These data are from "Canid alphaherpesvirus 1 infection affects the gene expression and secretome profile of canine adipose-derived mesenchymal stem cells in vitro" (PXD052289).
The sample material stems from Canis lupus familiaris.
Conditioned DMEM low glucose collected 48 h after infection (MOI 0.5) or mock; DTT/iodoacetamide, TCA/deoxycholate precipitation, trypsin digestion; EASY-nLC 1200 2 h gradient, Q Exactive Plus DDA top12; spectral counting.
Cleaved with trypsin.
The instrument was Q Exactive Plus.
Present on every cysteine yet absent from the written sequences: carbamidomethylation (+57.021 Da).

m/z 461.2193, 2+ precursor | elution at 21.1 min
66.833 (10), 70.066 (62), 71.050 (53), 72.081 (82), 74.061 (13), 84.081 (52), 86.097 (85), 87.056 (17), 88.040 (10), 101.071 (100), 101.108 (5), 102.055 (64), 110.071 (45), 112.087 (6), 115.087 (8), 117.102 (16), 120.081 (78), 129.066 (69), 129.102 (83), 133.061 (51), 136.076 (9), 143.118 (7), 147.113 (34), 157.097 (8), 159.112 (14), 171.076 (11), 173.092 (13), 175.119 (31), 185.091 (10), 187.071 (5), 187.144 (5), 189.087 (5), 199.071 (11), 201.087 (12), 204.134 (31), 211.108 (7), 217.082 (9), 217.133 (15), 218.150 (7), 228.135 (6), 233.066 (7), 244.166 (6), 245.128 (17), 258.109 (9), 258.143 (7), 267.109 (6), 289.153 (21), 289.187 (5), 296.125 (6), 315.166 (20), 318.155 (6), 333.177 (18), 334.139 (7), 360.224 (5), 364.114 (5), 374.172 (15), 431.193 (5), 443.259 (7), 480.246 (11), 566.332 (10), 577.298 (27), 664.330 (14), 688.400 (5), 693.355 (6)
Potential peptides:
- GAESPFEGK - confident, 99%
PTMs: none | Explained intensity: 52% | Bonds covered: 7 of 8 | Precursor neutral mass: 920.424 Da | Residues whose order the peaks leave open: G1-A2
What each peak is: 101.071 -> a2, 129.102 -> y1-H2O, 120.081 -> imm(F), 129.066 -> b2, 102.055 -> imm(E), 70.066 -> imm(P), 84.081 -> imm(K-NH3), 147.113 -> y1, 204.134 -> y2, 577.298 -> y5, 289.153 -> y5²⁺, 315.166 -> y3-H2O, 333.177 -> y3, 374.172 -> PFE internal, 664.330 -> y6, 480.246 -> y4, 258.109 -> b3, 334.139 -> FEG internal, 431.193 -> PFEG internal, 101.108 -> imm(K)